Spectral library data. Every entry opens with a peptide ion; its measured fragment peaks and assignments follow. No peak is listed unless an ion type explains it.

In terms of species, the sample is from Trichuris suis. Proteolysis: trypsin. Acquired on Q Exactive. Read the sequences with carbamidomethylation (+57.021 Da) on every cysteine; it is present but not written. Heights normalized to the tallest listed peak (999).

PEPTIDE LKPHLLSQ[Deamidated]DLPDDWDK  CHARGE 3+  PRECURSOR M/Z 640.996
147.113; 181 [y1+]
159.092; 88 [W immonium]
242.187; 60 [b2+]
262.139; 106 [y2+]
328.114; 244 [internal PDD]
332.109; 79 [internal SQ[Deamidated]D]
348.204; 161 [internal PHL]
388.166; 339 [y6++]
448.217; 201 [y3+]
461.290; 102 [internal PHLL]
476.298; 55 [b4+]
514.195; 72 [internal PDDW]
517.288; 51 [b9++]
548.319; 46 [internal PHLLS]
563.245; 244 [y4+]
589.383; 59 [b5+]
629.220; 263 [internal PDDWD]
677.364; 31 [internal PHLLSQ[Deamidated]]
678.271; 200 [y5+]
702.461; 34 [b6+]
757.317; 52 [y6-H2O+]
775.325; 999 [y6+]
840.387; 29 [y14++]
888.415; 109 [y7+]
895.432; 136 [y15-H2O++]
1003.430; 80 [y8+]
1033.568; 319 [b9+]
1219.501; 70 [y10+]
1332.604; 54 [y11+]
1445.665; 50 [y12+]
Conf.: 98%

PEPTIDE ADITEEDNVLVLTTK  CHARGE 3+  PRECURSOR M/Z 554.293
129.102; 574 [y1-H2O+]
130.087; 273 [y1-NH3+]
147.113; 398 [y1+]
159.076; 199 [a2+]
187.071; 217 [b2+]
248.160; 114 [y2+]
300.155; 97 [b3+]
331.198; 238 [y3-H2O+]
341.108; 73 [internal EDN-H2O]
349.209; 77 [y3+]
359.119; 55 [internal EDN]
360.139; 102 [internal TEE]
373.208; 186 [a4+]
383.191; 101 [b4-H2O+]
401.204; 122 [b4+]
426.271; 87 [internal NVLV]
444.282; 999 [y8++]
462.289; 52 [y4+]
475.168; 91 [internal TEED]
512.236; 95 [b5-H2O+]
530.246; 65 [b5+]
543.351; 806 [y5-H2O+]
561.360; 78 [y5+]
641.278; 52 [b6-H2O+]
656.434; 867 [y6-H2O+]
659.290; 50 [b6+]
674.446; 79 [y6+]
755.504; 103 [y7-H2O+]
774.311; 82 [b7+]
869.541; 56 [y8-H2O+]
870.354; 51 [b8-H2O+]
888.360; 83 [b8+]
984.579; 78 [y9-H2O+]
987.417; 92 [b9+]
1113.615; 97 [y10-H2O+]
Conf.: 99%

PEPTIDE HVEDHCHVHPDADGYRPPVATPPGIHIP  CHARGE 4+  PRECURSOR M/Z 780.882
237.135; 699 [b2+]
252.134; 549 [internal PPG]
284.125; 181 [internal PDA]
348.166; 143 [b3-H2O+]
365.218; 417 [internal PPVA]
481.205; 392 [b4+]
502.277; 113 [internal PPGIH]
507.715; 103 [b8++]
518.310; 88 [internal PGIHI]
576.245; 538 [b9++]
618.264; 105 [b5+]
682.286; 109 [b11++]
775.318; 215 [b13++]
778.288; 197 [b6+]
797.695; 274 [b21+++]
862.406; 116 [b23+++]
881.410; 999 [b24+++]
915.346; 272 [b7+]
919.107; 443 [b25+++]
1014.420; 477 [b8+]
1145.511; 98 [b20++]
1151.479; 330 [b9+]
1187.041; 418 [b21-H2O++]
1187.533; 690 [b21-NH3++]
1196.046; 355 [b21++]
1313.086; 103 [b24-NH3++]
1321.600; 531 [b24++]
1363.573; 86 [b11+]
1378.166; 92 [b25++]
1549.615; 139 [b13+]
Conf.: 99%

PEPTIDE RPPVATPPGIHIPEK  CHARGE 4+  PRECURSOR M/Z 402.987
112.087; 111 [R-NH3 immonium]
129.102; 780 [y1-H2O+]
130.086; 403 [y1-NH3+]
147.113; 647 [y1+]
176.110; 141 [b3++]
237.135; 147 [b2-NH3+]
254.161; 999 [b2+]
258.144; 127 [y2-H2O+]
276.154; 115 [y2+]
308.172; 118 [internal GIH]
351.210; 139 [b3+]
355.198; 95 [y3-H2O+]
365.220; 143 [internal PPVA]
373.208; 832 [y3+]
405.224; 369 [internal PGIH]
422.289; 481 [a4+]
445.759; 469 [y8++]
450.283; 580 [b4+]
486.294; 147 [y4+]
493.325; 294 [a5+]
494.282; 433 [y9++]
502.277; 315 [internal PPGIH]
518.309; 507 [internal PGIHI]
521.320; 657 [b5+]
594.377; 79 [a6+]
604.356; 72 [b6-H2O+]
615.361; 282 [internal PPGIHI]
622.370; 92 [b6+]
623.361; 98 [y5+]
793.455; 132 [y7+]
855.480; 75 [b9-H2O+]
890.510; 320 [y8+]
Conf.: 99%

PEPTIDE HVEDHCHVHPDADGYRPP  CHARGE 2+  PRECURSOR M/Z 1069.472
209.140; 311 [a2+]
237.134; 516 [b2+]
348.167; 244 [b3-H2O+]
366.179; 236 [b3+]
377.193; 198 [internal GYR]
456.173; 90 [internal PDADG]
481.204; 429 [b4+]
534.221; 79 [internal HCHV]
590.265; 152 [a5+]
618.262; 295 [b5+]
750.295; 71 [a6+]
775.368; 223 [y7+]
778.290; 415 [b6+]
887.359; 225 [a7+]
897.337; 99 [b7-H2O+]
915.353; 598 [b7+]
942.406; 117 [y16-H2O++]
954.405; 104 [b16-H2O++]
954.895; 116 [b16-NH3++]
963.411; 404 [b16++]
969.437; 99 [y9-H2O+]
996.410; 129 [b8-H2O+]
1014.422; 999 [b8+]
1151.478; 985 [b9+]
1223.585; 188 [y11+]
1363.563; 393 [b11+]
1549.630; 599 [b13+]
Conf.: 99%